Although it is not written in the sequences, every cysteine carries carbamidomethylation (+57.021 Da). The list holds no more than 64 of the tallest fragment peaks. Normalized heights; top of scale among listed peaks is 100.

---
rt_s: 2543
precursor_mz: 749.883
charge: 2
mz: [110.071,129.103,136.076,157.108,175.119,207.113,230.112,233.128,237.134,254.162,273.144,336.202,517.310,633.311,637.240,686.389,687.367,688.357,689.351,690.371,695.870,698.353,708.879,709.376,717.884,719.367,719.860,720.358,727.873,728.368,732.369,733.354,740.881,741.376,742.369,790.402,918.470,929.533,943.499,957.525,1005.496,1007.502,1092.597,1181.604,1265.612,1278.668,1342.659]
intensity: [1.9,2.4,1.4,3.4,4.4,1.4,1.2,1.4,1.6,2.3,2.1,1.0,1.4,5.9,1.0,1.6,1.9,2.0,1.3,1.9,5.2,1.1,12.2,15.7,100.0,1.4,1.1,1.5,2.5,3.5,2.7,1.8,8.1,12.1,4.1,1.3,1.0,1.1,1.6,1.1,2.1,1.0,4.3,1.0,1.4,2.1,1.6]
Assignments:
175.119 → y1
1007.502 → y9
1342.659 → y12
254.162 → b2
690.371 → b6
957.525 → b9
157.108 → y1-18
943.499 → y9-64
1181.604 → y11-64
1278.668 → y12-64
237.134 → b2-17
929.533 → a9
717.884 → precursor-64^2+
740.881 → precursor-18^2+
741.376 → precursor-17^2+
110.071 → imm. H
136.076 → imm. Y
Best match: RPHTPTPGIYM(ox)GR - 80%
Measured neutral mass: 1497.751 Da

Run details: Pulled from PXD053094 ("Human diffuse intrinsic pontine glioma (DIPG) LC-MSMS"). The biological source of the sample is Homo sapiens. Recorded for this sample: material: anti-Flag immunoprecipitate from whole-cell lysate; extract: Flag affinity pull-down, SDS-PAGE gel bands. Enzymatic digestion was performed using trypsin. Instrument: Q Exactive HF; fragmentation: HCD.